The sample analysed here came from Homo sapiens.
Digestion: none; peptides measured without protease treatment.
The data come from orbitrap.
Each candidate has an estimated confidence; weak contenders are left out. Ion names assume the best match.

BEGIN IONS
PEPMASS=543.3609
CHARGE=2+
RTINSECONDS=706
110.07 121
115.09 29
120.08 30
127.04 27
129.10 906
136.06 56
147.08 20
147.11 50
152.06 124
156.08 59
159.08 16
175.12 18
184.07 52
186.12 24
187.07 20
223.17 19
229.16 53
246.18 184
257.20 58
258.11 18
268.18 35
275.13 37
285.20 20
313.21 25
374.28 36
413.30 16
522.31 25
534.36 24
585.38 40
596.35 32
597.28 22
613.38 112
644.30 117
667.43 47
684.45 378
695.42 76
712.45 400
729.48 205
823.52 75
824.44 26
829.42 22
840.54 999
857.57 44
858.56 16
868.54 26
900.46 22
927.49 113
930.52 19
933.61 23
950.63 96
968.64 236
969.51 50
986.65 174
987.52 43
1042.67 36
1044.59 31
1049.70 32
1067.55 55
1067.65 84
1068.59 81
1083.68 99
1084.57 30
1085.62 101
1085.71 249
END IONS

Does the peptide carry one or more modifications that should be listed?
Modifications to report: none.

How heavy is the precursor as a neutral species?
Applying (m/z − 1.00728) × 2 yields 1084.707 Da.

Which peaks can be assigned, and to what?
mz,ion
246.18,y2 +KV
374.28,y3 +K
285.20,b2 +KR
413.30,b3 +K
613.38,b5 +EA
712.45,b6 +V
840.54,b7 +K
968.64,b8 +K
229.16,y2-NH3
268.18,b2-NH3
596.35,b5-NH3
695.42,b6-NH3
823.52,b7-NH3
950.63,b8-H2O
585.38,a5
684.45,a6
534.36,p-H2O^2+
1085.71,p

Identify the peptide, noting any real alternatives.
1. KRKEAVKKV (confidence 0.99)

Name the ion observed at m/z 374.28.
Ion y3 is the peak at m/z 374.28: the last 3 residues (KKV), charge 1+.